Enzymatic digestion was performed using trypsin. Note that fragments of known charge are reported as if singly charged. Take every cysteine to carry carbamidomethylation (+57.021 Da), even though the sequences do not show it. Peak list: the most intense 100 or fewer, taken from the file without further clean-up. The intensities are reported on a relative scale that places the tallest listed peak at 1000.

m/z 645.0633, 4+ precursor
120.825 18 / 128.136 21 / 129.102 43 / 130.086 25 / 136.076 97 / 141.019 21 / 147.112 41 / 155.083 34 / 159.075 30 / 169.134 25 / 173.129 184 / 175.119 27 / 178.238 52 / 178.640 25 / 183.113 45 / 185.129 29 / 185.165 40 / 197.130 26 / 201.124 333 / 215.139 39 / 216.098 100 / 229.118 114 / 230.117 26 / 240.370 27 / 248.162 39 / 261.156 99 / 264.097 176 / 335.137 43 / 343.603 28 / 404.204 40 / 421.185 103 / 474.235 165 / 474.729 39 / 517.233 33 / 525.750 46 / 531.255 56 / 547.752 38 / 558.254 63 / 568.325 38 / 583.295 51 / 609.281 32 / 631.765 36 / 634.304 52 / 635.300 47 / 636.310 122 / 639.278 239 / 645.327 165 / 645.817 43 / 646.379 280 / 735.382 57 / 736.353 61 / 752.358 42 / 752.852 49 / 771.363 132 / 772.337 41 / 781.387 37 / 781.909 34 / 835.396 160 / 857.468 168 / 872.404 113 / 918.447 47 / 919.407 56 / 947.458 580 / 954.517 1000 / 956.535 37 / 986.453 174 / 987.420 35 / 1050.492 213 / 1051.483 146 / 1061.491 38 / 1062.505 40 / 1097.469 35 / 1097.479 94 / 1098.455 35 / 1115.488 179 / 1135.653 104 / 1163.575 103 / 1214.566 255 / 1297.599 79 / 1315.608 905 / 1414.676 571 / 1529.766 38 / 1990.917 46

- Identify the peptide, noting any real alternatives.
  1) GTDVHEPVTNLVTVENTHNVCGGK (prob. 99%)

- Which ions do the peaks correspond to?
  y1 (147.11); y3 (261.16); y4 (421.19); y6 (634.30); y7 (771.36); y8 (872.40); y9 (986.45); y10 (1115.49); y10^2+ (558.25); y11 (1214.57); y12 (1315.61); y13 (1414.68); b2 (159.08); b6 (639.28); b8 (835.40); b10 (1050.49); b10^2+ (525.75); b11 (1163.58); y1-H2O (129.10); y1-NH3 (130.09); y10-H2O (1097.48); y10-NH3 (1098.46); y12-H2O (1297.60); b9-H2O (918.45); b10-NH3^2+ (517.23); int(PV-CO) (169.13); int(VT-CO) (173.13); int(VT-H2O) (183.11); int(PV) (197.13); int(VT) (201.12); int(TN) (216.10); int(VE) (229.12)